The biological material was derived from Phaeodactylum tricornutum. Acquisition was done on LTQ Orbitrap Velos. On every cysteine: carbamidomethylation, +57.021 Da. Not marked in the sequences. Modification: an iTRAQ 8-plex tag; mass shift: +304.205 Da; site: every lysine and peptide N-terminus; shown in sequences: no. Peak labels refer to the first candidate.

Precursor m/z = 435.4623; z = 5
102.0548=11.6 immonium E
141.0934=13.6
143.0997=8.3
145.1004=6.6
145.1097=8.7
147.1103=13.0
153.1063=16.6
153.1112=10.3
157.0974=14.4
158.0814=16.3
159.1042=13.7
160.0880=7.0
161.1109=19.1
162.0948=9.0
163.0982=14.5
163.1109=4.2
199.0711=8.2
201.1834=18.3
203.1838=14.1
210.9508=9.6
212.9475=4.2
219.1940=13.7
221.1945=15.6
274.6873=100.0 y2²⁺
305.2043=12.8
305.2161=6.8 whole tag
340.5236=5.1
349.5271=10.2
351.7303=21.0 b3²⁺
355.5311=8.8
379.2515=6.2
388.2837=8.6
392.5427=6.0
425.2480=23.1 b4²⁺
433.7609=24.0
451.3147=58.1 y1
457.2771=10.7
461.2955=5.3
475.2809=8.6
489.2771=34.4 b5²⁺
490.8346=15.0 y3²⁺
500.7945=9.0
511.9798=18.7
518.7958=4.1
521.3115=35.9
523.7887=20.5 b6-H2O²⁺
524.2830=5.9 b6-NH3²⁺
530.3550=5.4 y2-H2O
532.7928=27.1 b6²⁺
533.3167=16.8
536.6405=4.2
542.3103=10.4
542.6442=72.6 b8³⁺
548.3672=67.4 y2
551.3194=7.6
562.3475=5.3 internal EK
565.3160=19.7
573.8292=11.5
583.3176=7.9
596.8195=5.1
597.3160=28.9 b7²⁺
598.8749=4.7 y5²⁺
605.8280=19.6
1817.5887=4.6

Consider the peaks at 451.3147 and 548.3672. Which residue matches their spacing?
A residue mass of 97.0528, that of proline (P), matches the observed gap of 97.0525.

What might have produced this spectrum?
#1 RLQM(ox)QSEKPK (0.99)